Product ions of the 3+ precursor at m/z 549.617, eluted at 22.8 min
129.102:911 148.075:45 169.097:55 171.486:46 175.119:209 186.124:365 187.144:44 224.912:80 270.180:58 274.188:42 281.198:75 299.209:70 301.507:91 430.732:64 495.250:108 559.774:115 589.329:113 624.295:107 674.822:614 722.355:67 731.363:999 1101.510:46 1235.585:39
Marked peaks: 731.363 (y12 2+), 674.822 (y11 2+), 186.124 (b2), 175.119 (y1), 559.774 (y9 2+), 589.329 (y5), 495.250 (y8 2+), 624.295 (y10 2+), 281.198 (b3-H2O), 299.209 (b3), 722.355 (y12-H2O 2+), 430.732 (y7 2+), 169.097 (b2-NH3), 1101.510 (y9-NH3)
Possible identities:
  GKITEEERDATLER 99%
Explained intensity: 69% | Measured neutral mass: 1645.829 Da

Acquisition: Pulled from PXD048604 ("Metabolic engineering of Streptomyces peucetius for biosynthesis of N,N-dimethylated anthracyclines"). Sample organism: Streptomyces peucetius subsp. caesius. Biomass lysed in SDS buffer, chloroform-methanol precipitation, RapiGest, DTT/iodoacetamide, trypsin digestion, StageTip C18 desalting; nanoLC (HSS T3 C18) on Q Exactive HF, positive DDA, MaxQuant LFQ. Proteins were subjected to digestion with trypsin. Instrument: Q Exactive HF; fragmentation: HCD.